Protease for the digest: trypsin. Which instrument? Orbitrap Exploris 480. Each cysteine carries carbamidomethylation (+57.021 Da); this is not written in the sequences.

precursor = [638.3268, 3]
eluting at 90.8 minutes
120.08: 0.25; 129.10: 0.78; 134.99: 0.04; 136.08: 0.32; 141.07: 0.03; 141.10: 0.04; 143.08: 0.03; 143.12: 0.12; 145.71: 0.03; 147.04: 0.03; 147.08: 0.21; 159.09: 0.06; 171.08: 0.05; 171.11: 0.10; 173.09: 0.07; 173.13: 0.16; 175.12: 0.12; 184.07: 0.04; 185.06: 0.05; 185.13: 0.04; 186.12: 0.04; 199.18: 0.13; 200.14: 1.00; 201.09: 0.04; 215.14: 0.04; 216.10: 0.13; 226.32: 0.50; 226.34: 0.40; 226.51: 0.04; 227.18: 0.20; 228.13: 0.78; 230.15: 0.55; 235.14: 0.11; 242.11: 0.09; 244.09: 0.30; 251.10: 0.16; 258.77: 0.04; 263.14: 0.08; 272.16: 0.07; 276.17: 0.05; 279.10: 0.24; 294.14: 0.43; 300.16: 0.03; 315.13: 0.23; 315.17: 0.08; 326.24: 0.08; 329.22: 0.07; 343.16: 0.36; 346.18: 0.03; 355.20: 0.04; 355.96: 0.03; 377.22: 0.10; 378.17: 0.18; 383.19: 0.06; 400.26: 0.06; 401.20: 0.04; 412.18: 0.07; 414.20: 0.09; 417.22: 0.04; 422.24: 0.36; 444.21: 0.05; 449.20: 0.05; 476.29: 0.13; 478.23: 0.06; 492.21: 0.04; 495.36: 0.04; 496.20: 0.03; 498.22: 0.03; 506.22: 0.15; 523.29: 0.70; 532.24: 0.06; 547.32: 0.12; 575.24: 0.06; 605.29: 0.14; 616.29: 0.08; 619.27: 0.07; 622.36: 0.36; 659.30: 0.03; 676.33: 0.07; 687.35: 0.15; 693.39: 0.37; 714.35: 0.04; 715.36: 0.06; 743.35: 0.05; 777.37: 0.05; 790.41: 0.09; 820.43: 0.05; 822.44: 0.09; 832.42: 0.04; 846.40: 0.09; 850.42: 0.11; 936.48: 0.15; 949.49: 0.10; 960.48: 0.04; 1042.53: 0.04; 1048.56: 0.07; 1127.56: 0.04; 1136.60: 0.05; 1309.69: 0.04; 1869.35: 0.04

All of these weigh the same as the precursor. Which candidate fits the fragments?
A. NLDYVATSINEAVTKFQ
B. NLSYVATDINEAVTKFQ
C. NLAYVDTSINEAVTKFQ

(A)
The b and y ion matches total 15 for A, 11 for B and 12 for C.

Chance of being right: 0.99
Peak assignments:
120.08: immonium F
136.08: immonium Y
143.12: int. VA-CO
147.08: y1
171.11: int. VA
173.09: int. AT
200.14: a2
201.09: int. EA
216.10: int. NE-CO
228.13: b2
230.15: int. TK
235.14: int. YV-CO
244.09: int. NE
251.10: int. DY-CO
263.14: int. YV
272.16: int. VAT
276.17: int. KF
279.10: int. DY
294.14: y2
300.16: int. EAV
315.13: int. NEA
315.17: a3
329.22: int. VTK
343.16: b3
377.22: int. TKF
378.17: int. DYV
400.26: int. AVTK
401.20: int. EAVT
414.20: int. NEAV
422.24: y3
444.21: int. SINE
449.20: int. DYVA
476.29: int. VTKF
478.23: a4
506.22: b4
523.29: y4
605.29: b5
622.36: y5
676.33: b6
693.39: y6
777.37: b7
822.44: y7
846.40: b8-H2O
936.48: y8
1136.60: y10
Looks chimeric with: LLVVYPWTQR [z=2] - y1 175.12, b2 227.18, b3 326.24, y5 687.35, y6 850.42, y7 949.49, y8 1048.56